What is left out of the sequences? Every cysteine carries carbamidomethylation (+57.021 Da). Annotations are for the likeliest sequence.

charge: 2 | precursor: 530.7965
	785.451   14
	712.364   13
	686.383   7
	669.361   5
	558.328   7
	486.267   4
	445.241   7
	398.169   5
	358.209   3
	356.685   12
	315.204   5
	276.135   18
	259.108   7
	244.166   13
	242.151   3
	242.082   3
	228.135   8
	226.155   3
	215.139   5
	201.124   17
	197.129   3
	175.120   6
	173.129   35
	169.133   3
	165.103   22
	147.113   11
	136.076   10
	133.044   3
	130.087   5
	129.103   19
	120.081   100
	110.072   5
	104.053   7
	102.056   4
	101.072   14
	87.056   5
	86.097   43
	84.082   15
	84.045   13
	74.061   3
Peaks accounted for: 147.113 y1 +K; 244.166 y2 +P; 358.209 y3 +N; 445.241 y4 +S; 558.328 y5 +L; 686.383 y6 +Q; 785.451 y7 +V; 276.135 b2 +FQ; 129.103 y1-18; 130.087 y1-17; 226.155 y2-18; 669.361 y6-17; 259.108 b2-17; 173.129 LS-28 internal; 201.124 LS internal; 228.135 QV internal; 242.151 QL internal; 84.045 immonium Q-17; 84.082 immonium K-17; 86.097 immonium L/I; 87.056 immonium N; 101.072 immonium Q; 120.081 immonium F
ID: FQVQLSNPK - 99%
Molecular formula: C48H77N13O14
Intensity explained: 77%
Bonds covered: 7 of 8
From protein: Integrin beta-4 (Itgb4, A2A863)
Location: 1081-1089
Protein's organism: Mus musculus

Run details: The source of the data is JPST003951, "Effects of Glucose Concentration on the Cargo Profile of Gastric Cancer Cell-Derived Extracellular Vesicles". Species: Mus musculus. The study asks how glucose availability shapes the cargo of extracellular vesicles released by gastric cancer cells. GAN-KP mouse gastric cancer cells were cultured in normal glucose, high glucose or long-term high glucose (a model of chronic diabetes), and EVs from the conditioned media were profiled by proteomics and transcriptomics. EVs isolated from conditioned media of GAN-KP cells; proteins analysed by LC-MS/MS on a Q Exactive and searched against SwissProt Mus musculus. Experimental condition: strain: GAN-KP gastric cancer cells; material: extracellular vesicles from conditioned medium. Proteins were subjected to digestion with trypsin. Acquisition was done on Q Exactive.